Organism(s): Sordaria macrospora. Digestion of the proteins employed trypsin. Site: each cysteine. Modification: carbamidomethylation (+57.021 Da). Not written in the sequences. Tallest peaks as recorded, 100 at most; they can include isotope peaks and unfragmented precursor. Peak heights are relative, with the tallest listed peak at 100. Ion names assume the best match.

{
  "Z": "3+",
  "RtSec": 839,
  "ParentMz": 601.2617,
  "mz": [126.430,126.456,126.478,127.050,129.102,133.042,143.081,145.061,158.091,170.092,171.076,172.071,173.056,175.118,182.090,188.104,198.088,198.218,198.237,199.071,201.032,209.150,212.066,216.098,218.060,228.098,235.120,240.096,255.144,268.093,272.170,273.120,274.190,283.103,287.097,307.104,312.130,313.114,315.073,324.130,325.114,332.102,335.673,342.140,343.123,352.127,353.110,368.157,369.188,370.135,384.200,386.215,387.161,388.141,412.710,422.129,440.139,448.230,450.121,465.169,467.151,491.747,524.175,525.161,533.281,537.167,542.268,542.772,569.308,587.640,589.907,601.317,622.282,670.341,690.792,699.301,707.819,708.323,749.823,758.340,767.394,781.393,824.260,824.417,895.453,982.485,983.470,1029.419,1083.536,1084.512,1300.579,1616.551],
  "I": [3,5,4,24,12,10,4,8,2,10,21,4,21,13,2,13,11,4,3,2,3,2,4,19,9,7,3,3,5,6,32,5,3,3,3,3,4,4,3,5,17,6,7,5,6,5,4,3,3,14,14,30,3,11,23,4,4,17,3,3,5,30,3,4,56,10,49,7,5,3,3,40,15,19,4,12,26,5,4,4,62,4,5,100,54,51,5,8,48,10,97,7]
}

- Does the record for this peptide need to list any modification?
  No modification to report.

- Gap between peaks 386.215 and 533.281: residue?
  Observed 147.066, residue mass 147.068, matched to phenylalanine (F).

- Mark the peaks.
  y1	175.118
y2	272.170
y3	386.215
y4	533.281
y5	670.341
y5 2+	335.673
y6	767.394
y6 2+	384.200
y7	824.417
y7 2+	412.710
y8	895.453
y8 2+	448.230
y9	982.485
y9 2+	491.747
y10	1083.536
y10 2+	542.268
y11 2+	622.282
y12	1300.579
y13 2+	707.819
y14 2+	758.340
b2	173.056
b3	287.097
b4	388.141
y1-NH3	158.091
y2-NH3	255.144
y3-NH3	369.188
y13-NH3 2+	699.301
y14-NH3 2+	749.823
b4-H2O	370.135
a2	145.061
NG internal	172.071
NT-CO internal	188.104
NT-H2O internal	198.088
NT internal	216.098
GC internal	218.060
PH internal	235.120
TNG internal	273.120
NGC internal	332.102
NTNG internal	387.161
imm. C(cam)	133.042
y10 2+ isotope	542.772
y13 2+ isotope	708.323

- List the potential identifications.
  GDNTNGCTSAGPHFNPR - high

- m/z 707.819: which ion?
  m/z 707.819 represents y13 2+, namely the last 13 residues (NGCTSAGPHFNPR), charge 2+.

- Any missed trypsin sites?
  The peptide contains none.

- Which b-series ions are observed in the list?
  b2, b3 and b4.

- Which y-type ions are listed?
  y1, y2, y3, y4, y5, y6, y7, y8, y9, y10, y11, y12, y13 and y14.